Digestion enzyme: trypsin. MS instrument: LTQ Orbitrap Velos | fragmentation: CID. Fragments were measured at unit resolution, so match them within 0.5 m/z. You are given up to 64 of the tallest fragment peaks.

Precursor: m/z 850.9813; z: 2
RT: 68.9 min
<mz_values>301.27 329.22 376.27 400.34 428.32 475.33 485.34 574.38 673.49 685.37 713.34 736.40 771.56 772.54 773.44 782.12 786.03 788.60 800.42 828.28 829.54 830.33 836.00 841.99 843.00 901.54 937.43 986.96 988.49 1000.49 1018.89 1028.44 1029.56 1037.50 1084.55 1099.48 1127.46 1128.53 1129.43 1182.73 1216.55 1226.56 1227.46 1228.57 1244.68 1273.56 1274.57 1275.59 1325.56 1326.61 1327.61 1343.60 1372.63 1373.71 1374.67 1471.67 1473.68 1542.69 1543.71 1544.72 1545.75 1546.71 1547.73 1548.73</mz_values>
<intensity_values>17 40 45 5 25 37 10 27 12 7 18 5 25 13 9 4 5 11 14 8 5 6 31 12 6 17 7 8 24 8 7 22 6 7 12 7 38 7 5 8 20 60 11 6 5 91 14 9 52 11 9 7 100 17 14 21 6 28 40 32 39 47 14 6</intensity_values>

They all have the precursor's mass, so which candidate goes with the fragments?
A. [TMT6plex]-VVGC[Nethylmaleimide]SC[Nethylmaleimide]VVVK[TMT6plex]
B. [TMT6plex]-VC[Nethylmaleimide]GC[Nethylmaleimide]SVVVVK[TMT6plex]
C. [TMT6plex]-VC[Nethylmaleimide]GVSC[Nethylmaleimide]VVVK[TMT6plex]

Candidate A: [TMT6plex]-VVGC[Nethylmaleimide]SC[Nethylmaleimide]VVVK[TMT6plex].

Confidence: very high, 99%
Peak labels: y9 at 1372.63; y8 at 1273.56; b8 at 1226.56; b9 at 1325.56; y1 at 376.27; b1 at 329.22; b7 at 1127.46; y2 at 475.33; y3 at 574.38; b2 at 428.32; y6 at 988.49; b6 at 1028.44; y7 at 1216.55; b4 at 713.34; y5 at 901.54; y9 isotope at 1373.71; a1 at 301.27; y8 isotope at 1274.57; b5 at 800.42; p-H2O++ at 841.99; y4 at 673.49; b8 isotope at 1227.46; b9 isotope at 1326.61; b3 at 485.34; a4 at 685.37; b7 isotope at 1128.53; a7 at 1099.48; b6 isotope at 1029.56; a2 at 400.34